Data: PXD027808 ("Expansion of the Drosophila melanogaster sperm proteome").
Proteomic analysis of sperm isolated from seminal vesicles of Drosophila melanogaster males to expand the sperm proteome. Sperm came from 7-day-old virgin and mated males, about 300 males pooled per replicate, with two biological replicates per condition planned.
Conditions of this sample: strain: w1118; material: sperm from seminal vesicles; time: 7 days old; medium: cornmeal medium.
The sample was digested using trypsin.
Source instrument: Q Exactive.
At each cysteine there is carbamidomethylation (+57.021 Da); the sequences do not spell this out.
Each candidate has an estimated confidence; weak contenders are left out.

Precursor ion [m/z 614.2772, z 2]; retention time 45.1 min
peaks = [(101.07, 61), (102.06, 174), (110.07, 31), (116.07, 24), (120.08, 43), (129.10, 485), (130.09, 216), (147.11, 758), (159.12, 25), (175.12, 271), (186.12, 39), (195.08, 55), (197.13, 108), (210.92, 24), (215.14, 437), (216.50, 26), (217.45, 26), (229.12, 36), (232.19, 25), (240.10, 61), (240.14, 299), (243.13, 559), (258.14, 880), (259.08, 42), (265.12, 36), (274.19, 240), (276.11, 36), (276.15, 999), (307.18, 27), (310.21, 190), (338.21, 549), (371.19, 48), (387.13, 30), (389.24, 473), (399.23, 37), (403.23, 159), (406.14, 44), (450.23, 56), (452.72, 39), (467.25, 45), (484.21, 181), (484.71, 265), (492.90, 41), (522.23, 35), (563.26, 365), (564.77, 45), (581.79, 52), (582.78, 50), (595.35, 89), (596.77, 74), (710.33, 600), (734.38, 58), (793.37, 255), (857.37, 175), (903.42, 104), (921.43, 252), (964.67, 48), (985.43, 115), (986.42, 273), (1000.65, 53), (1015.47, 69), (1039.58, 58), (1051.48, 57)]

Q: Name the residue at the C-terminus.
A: Arginine (R).

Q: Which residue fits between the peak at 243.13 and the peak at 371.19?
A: Difference 128.06, in line with glutamine (Q) (residue mass 128.06).

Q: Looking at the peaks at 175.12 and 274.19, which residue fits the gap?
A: Spacing 99.07 -> valine (V), residue mass 99.07.

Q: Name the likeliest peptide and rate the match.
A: LEQM(ox)FCEVR, probability 99%

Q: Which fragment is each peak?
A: immonium Q 101.07, immonium E 102.06, immonium F 120.08, y1 175.12, a2 215.14, b2 243.13, y2 274.19, b3 371.19, y3 403.23, y7-H2O²⁺ 484.21, y7-NH3²⁺ 484.71, y4 563.26, y5 710.33, y6-CH4SO 793.37, y6 857.37, y7-CH4SO 921.43, y7 985.43

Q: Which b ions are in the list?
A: b2 and b3.